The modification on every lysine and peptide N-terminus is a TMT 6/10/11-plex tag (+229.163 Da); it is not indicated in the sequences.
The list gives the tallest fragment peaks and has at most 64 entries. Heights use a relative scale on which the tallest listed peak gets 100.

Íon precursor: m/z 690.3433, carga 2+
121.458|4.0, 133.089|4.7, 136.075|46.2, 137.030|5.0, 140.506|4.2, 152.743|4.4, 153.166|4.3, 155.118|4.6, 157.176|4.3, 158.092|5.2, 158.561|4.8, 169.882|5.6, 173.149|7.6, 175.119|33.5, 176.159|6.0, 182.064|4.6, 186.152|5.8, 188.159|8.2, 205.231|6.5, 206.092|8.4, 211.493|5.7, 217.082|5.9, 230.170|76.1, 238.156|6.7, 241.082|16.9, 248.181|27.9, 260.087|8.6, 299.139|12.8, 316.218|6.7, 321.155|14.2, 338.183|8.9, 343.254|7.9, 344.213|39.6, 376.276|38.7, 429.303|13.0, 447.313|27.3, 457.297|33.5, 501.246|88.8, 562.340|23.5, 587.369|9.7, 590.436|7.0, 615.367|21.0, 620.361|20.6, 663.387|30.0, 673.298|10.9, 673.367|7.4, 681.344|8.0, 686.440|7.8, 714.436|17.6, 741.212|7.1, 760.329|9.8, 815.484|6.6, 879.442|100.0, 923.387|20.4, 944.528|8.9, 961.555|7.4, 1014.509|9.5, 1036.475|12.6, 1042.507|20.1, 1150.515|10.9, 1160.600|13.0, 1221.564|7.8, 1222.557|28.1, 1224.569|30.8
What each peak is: [(879.442, "b6"), (501.246, "y3"), (230.170, "whole tag"), (136.075, "imm. Y"), (344.213, "b1"), (457.297, "b2"), (175.119, "y1"), (620.361, "b3"), (923.387, "y7"), (1042.507, "b7"), (321.155, "y2-NH3"), (429.303, "a2"), (1036.475, "y8"), (673.298, "y5"), (760.329, "y6"), (1014.509, "a7"), (338.183, "y2"), (260.087, "internal SGD"), (681.344, "parent-H2O²⁺"), (316.218, "a1"), (158.092, "y1-NH3")]
Proposed peptide: NLYSGDYYR (prob. 0.99)
Calculated monoisotopic mass: 1378.6720 Da; Precursor mass error: +0.0 ppm; Intensity explained: 55%; Species: Canis lupus; Residues whose order the peaks leave open: G5-D6

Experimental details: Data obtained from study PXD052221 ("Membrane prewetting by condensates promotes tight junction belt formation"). The sample is from Canis lupus familiaris. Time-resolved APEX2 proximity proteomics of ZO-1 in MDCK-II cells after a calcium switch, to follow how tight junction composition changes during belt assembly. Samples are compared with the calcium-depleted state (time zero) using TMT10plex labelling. The sample: strain: MDCK-II. Cleaved with trypsin. The instrument in this experiment was Orbitrap Fusion Lumos.